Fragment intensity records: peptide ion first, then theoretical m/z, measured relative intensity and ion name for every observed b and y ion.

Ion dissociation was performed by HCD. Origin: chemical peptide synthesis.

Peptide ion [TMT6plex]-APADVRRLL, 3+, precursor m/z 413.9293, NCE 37
• 132.102,4 <y1>
• 279.198,1 <y4++>
• 301.207,57 <b1>
• 328.732,100 <y5++>
• 398.260,2 <b2>
• 401.287,5 <y3>
• 420.250,1 <b6++>
• 469.297,9 <b3>
• 470.290,7 <y8++>
• 584.324,48 <b4>

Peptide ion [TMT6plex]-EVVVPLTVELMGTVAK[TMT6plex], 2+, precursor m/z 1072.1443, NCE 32
• 359.213,10 <b1>
• 376.276,8 <y1>
• 447.313,10 <y2>
• 458.281,17 <b2>
• 546.381,5 <y3>
• 557.350,49 <b3>
• 647.429,3 <y4>
• 656.418,100 <b4>
• 704.450,12 <y5>
• 744.439,2 <y12++>
• 753.471,1 <b5>
• 835.491,8 <y6>
• 866.555,5 <b6>
• 948.575,7 <y7>
• 967.603,4 <b7>
• 1066.671,3 <b8>
• 1077.618,9 <y8>
• 1176.686,5 <y9>
• 1195.714,4 <b9>
• 1277.734,6 <y10>
• 1308.798,3 <b10>
• 1390.818,2 <y11>
• 1439.838,3 <b11>
• 1487.870,66 <y12>
• 1496.860,1 <b12>
• 1586.939,11 <y13>
• 1597.907,1 <b13>
• 1686.007,6 <y14>
• 1785.076,3 <y15>

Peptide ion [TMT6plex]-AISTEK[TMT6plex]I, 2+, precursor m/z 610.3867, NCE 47
• 132.102,8 <y1>
• 301.207,100 <b1>
• 414.291,52 <b2>
• 489.360,31 <y2>
• 501.323,28 <b3>
• 602.371,19 <b4>
• 618.402,12 <y3>
• 731.414,17 <b5>
• 806.482,25 <y5>

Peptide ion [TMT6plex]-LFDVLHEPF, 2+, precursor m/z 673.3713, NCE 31
• 166.086,9 <y1>
• 263.139,53 <y2>
• 343.254,2 <b1>
• 392.182,2 <y3>
• 477.784,39 <b6++>
• 490.323,2 <b2>
• 529.241,2 <y4>
• 542.305,44 <b7++>
• 590.832,6 <b8++>
• 605.350,27 <b3>
• 704.418,38 <b4>
• 817.502,100 <b5>
• 954.561,21 <b6>
• 1083.604,27 <b7>

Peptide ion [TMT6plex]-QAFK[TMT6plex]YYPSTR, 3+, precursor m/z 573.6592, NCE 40
• 120.081,15 <immonium F>
• 175.119,100 <y1>
• 276.167,8 <y2>
• 358.229,42 <b1>
• 363.199,5 <y3>
• 429.266,27 <b2>
• 460.251,48 <y4>
• 467.300,80 <b4++>
• 548.831,65 <b5++>
• 572.322,3 <y7++>
• 576.334,18 <b3>
• 623.315,19 <y5>
• 630.363,50 <b6++>
• 645.856,8 <y8++>
• 681.374,27 <y9++>
• 722.405,8 <b8++>
• 772.929,21 <b9++>
• 786.378,21 <y6>
• 1290.704,4 <y8>

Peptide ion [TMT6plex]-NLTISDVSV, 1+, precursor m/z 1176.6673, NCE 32
• 344.213,34 <b1>
• 457.297,37 <b2>
• 558.345,72 <b3>
• 671.429,38 <b4>
• 758.461,16 <b5>
• 873.488,100 <b6>
• 972.556,26 <b7>
• 1059.588,11 <b8>

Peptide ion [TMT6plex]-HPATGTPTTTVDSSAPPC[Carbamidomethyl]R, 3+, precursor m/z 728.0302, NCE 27
• 175.119,2 <y1>
• 265.131,12 <y4++>
• 268.163,1 <b3++>
• 318.687,2 <b4++>
• 347.198,4 <b5++>
• 367.229,12 <b1>
• 397.722,10 <b6++>
• 432.202,6 <y3>
• 446.248,2 <b7++>
• 496.772,12 <b8++>
• 529.255,100 <y4>
• 535.319,5 <b3>
• 547.296,6 <b9++>
• 597.819,13 <b10++>
• 600.292,23 <y5>
• 636.367,3 <b4>
• 647.354,7 <b11++>
• 687.324,18 <y6>
• 693.388,3 <b5>
• 694.827,22 <y13++>
• 704.867,35 <b12++>
• 745.351,1 <y14++>
• 748.383,15 <b13++>
• 774.356,31 <y7>
• 791.899,5 <b14++>
• 794.436,39 <b6>
• 824.386,1 <y16++>
• 827.418,6 <b15++>
• 889.383,53 <y8>
• 908.431,1 <y18++>
• 988.452,14 <y9>
• 992.536,4 <b8>
• 1089.499,9 <y10>
• 1093.584,2 <b9>
• 1190.547,5 <y11>
• 1194.632,2 <b10>
• 1291.595,2 <y12>
• 1388.647,4 <y13>

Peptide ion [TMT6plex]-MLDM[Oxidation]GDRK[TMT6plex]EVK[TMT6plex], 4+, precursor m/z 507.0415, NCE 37
• 361.211,16 <b1>
• 373.253,26 <y5+++>
• 376.276,22 <y1>
• 411.596,2 <y6+++>
• 430.603,10 <y7+++>
• 474.295,14 <b2>
• 475.344,14 <y2>
• 479.615,38 <y8+++>
• 481.326,19 <y4++>
• 555.652,2 <y10+++>
• 589.322,100 <b3>
• 604.387,9 <y3>
• 825.441,10 <b10++>

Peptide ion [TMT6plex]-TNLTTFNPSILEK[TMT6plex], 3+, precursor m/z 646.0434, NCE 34
• 309.705,2 <y3++>
• 331.218,1 <b1>
• 376.276,43 <y1>
• 445.261,18 <b2>
• 458.289,24 <y6++>
• 505.318,79 <y2>
• 515.311,2 <y7++>
• 558.345,15 <b3>
• 618.402,100 <y3>
• 659.393,25 <b4>
• 731.486,27 <y4>
• 760.440,39 <b5>
• 818.518,16 <y5>
• 907.509,29 <b6>
• 915.571,31 <y6>
• 1021.552,53 <b7>
• 1029.614,3 <y7>
• 1205.636,4 <b9>